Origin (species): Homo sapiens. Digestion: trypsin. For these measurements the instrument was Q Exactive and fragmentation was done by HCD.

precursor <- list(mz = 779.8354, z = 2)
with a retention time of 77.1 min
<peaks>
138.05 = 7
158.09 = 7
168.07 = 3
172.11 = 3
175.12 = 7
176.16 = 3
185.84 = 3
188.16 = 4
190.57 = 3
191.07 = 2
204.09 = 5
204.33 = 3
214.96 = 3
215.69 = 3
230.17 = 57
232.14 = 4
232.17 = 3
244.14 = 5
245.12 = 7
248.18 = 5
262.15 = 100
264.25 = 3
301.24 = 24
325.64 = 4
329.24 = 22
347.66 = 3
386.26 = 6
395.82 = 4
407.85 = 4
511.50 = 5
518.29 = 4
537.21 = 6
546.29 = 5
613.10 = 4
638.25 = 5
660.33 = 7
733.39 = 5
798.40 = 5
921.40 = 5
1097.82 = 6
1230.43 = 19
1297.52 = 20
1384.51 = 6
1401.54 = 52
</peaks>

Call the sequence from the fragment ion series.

The precursor's neutral mass is 1557.656 Da, given m/z 779.8354 and charge 2+.

y ions: C-terminus first, starting mass water plus a proton (19.018):
y1 175.12: +156.10 = R
y2 262.15: +87.03 = S
y4 537.21: +275.06 = a mass that would fit C(+57.02) + D
y5 638.25: +101.04 = T
y ion 1230.43: +592.18 = a gap (residues unknown)
The last y ion falls 328.23 short of MH+, which corresponds to V with the terminal +229.16

b series, N-terminal end first, starting from the mass of a proton (1.007):
b1 329.24: +328.23 = V with the terminal +229.16
b2 386.26: +57.02 = G
b3 546.29: +160.03 = C(+57.02)
b4 660.33: +114.04 = N
b ion 1297.52: +637.19 = a gap (residues unknown)
Between the last b ion and the whole peptide (MH+ - H2O): 243.13 = a mass that would fit R + S

From b 660.33, y 638.25 and the neutral mass: 261.09 = a mass that would fit C(+57.02) + T, or M(+15.99) + N

These singly charged ions give only part of the sequence: [TMT6plex]-VGC[Carbamidomethyl]N[261.09]T[275.06]SR.

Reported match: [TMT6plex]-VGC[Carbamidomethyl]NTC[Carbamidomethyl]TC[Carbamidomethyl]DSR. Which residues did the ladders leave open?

261.09 = TC[Carbamidomethyl] (calculated 261.078)
275.06 = C[Carbamidomethyl]D (calculated 275.058)
The whole peptide comes to 1557.654 Da, against 1557.656 measured.

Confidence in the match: 99%
Fragment assignments:
158.09 → y1-NH3
175.12 → y1
230.17 → whole tag
244.14 → y2-H2O
245.12 → y2-NH3
262.15 → y2
301.24 → a1
329.24 → b1
386.26 → b2
518.29 → a3
537.21 → y4
546.29 → b3
638.25 → y5
660.33 → b4
1230.43 → y10
1297.52 → b9